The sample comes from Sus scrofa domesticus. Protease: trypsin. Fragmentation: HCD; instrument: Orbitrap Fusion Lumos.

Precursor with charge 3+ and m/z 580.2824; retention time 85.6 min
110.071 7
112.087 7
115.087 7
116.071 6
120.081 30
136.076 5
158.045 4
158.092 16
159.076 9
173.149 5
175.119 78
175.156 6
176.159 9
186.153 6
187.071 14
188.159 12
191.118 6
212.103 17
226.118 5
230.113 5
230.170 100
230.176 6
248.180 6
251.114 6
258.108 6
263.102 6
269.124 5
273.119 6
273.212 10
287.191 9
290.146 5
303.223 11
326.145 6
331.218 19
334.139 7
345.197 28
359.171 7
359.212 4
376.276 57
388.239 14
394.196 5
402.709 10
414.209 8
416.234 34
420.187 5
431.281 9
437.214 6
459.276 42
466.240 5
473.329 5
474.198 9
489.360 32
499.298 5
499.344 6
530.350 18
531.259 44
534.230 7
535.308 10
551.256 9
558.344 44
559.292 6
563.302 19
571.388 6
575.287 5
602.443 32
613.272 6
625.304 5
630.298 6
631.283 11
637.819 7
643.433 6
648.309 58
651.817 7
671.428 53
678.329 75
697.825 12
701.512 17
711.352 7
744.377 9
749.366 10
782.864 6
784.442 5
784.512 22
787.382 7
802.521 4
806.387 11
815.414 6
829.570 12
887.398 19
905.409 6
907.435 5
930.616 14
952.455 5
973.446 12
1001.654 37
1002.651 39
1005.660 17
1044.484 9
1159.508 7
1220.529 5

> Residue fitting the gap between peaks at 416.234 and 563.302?
A residue mass of 147.068, that of phenylalanine (F), matches the observed gap of 147.068.

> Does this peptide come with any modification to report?
Yes, modified as follows: a TMT 6/10/11-plex tag on the N-terminus.

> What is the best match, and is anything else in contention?
#1 [+229.1629]-DAFDAGERPNFDR - very high

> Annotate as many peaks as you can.
112.087: immonium R-NH3 | 120.081: immonium F | 158.092: y1-NH3 | 175.119: y1 | 230.170: whole tag | 258.108: int. AGE | 273.119: y2-NH3 | 290.146: y2 | 334.139: int. AFD | 345.197: b1 | 359.171: int. PNF | 388.239: a2 | 394.196: y6-NH3²⁺ | 402.709: y6²⁺ | 414.209: int. AGER | 416.234: b2 | 420.187: y3-NH3 | 437.214: y3 | 474.198: int. PNFD | 531.259: y9²⁺ | 534.230: y4-NH3 | 535.308: a3 | 551.256: y4 | 563.302: b3 | 630.298: y5-H2O | 631.283: y5-NH3 | 648.309: y5 | 651.817: b10²⁺ | 678.329: b4 | 697.825: y12²⁺ | 749.366: b5 | 782.864: b12²⁺ | 787.382: y6-NH3 | 806.387: b6 | 973.446: y8-NH3 | 1044.484: y9-NH3 | 1159.508: y10-NH3

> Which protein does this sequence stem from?
Rho GTPase activating protein 25 (ARHGAP25, A0A8D1HQW1), residues 314 to 326; number of other genes with the same peptide: 5.

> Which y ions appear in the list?
y1, y2, y3, y4, y5, y6, y9 and y12.

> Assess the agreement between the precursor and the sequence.
The theoretical m/z is 580.2831, which gives an error of -1.1 ppm.